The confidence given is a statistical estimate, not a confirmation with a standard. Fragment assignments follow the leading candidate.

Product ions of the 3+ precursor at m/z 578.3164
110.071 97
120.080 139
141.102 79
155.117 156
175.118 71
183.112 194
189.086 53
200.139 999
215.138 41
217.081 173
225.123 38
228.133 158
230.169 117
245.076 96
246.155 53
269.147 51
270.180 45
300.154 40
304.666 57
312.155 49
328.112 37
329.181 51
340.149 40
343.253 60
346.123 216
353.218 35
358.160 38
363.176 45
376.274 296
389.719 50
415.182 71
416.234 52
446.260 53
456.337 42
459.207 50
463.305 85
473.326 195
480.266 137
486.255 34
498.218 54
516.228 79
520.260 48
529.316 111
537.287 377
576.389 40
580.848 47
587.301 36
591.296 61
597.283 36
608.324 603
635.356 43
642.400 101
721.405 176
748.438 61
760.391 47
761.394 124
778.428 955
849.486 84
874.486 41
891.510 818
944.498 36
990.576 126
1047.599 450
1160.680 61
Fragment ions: 175.12: y1 | 246.16: y2 | 480.27: y4 | 537.29: y5 | 269.15: y5(2+) | 608.32: y6 | 304.67: y6(2+) | 721.41: y7 | 778.43: y8 | 389.72: y8(2+) | 891.51: y9 | 446.26: y9(2+) | 990.58: y10 | 1047.60: y11 | 1160.68: y12 | 580.85: y12(2+) | 228.13: b2 | 329.18: b3 | 520.26: y5-NH3 | 591.30: y6-NH3 | 874.49: y9-NH3 | 312.16: b3-NH3 | 200.14: a2 | 189.09: internal TD-CO | 215.14: internal IT | 217.08: internal TD | 245.08: internal DE | 270.18: internal LGV | 300.15: internal ELG | 328.11: internal TDE-H2O | 340.15: internal DEL-H2O | 346.12: internal TDE | 358.16: internal DEL | 363.18: internal AGPH | 415.18: internal DELG | 459.21: internal ITDE | 110.07: Imm-H
Peptide call: NITDELGVLGIAGPHAR, near certain, 99%
Modifications: none
Precursor error: +0.3 ppm
Explained intensity: 73%
Bond coverage: 13 of 16
Measured neutral mass: 1731.927 Da
Order not fixed by the main ion series: N1-I2, D4-E5, P14-H15

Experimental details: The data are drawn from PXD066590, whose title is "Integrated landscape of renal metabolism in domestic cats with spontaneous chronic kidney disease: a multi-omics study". The sample material stems from Felis catus. Recorded for this sample: material: kidney cortex. The protein sample was treated with trypsin for digestion. The instrument used was Orbitrap Fusion Lumos.